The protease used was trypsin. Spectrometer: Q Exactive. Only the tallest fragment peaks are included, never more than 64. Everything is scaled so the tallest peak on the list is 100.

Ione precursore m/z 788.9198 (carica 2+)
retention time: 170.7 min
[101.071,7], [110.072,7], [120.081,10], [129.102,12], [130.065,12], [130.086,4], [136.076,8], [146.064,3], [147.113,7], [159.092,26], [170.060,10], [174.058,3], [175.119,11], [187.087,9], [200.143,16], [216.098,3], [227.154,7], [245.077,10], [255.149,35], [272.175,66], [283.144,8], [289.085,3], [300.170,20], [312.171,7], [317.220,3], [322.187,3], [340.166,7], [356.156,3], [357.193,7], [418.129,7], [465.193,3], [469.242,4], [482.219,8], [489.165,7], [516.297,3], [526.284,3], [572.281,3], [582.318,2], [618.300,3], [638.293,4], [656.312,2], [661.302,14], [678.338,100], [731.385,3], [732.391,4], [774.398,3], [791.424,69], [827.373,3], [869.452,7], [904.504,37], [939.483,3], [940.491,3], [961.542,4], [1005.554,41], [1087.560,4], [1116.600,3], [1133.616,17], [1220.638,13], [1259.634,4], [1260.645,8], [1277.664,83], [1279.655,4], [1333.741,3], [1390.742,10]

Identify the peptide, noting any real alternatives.
WLGSQTILPVC(cam)FR
Confidence: 0.99

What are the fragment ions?
- y1, 175.119
- y2, 322.187
- y3, 482.219
- y5, 678.338
- y6, 791.424
- y7, 904.504
- y8, 1005.554
- y9, 1133.616
- y10, 1220.638
- y11, 1277.664
- y12, 1390.742
- b2, 300.170
- b3, 357.193
- b5, 572.281
- y3-NH3, 465.193
- y5-NH3, 661.302
- y6-NH3, 774.398
- y9-NH3, 1116.600
- y11-NH3, 1260.645
- b6-NH3, 656.312
- a2, 272.175
- internal SQ, 216.098
- immonium Q, 101.071
- immonium F, 120.081
- immonium W, 159.092

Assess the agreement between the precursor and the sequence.
+1.2 ppm, based on a calculated m/z of 788.9189.

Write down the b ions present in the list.
b2, b3 and b5.

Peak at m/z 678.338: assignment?
m/z 678.338 is identified as y5, representing the last 5 residues (PVCFR), charge 1+.